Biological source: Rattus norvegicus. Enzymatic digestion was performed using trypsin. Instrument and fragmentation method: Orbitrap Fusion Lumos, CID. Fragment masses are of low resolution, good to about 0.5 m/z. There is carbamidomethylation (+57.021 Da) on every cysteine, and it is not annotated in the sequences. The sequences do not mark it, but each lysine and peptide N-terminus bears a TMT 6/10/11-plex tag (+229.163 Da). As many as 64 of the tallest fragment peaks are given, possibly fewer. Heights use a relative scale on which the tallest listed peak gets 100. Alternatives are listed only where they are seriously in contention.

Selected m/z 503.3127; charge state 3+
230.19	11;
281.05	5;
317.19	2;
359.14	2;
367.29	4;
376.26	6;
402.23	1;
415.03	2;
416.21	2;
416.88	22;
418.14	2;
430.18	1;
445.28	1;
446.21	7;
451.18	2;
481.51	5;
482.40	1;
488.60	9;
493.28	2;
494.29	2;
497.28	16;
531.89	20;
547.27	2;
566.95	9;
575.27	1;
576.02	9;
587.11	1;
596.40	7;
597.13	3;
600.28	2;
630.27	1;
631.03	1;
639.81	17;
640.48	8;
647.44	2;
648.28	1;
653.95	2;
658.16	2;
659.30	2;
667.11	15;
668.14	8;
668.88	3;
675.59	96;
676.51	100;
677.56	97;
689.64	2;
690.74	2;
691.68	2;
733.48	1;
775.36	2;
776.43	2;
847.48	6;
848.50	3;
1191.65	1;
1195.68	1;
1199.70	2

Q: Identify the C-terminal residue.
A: Lysine, K.

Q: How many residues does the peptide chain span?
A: The peptide is 7 residues long.

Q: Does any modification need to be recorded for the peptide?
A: Nope.

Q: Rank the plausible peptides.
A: SETEVKK (99%)

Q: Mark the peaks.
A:
| m/z | ion |
|---|---|
| 376.26 | y1 |
| 367.29 | y2^2 |
| 416.88 | y3^2 |
| 481.51 | y4^2 |
| 531.89 | y5^2 |
| 596.40 | y6^2 |
| 317.19 | b1 |
| 446.21 | b2 |
| 676.51 | b4 |
| 566.95 | b6^2 |
| 418.14 | a2 |
| 497.28 | precursor-H2O^3 |

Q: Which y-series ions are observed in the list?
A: y1, y2, y3, y4, y5 and y6.

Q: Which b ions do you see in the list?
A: b1, b2, b4 and b6.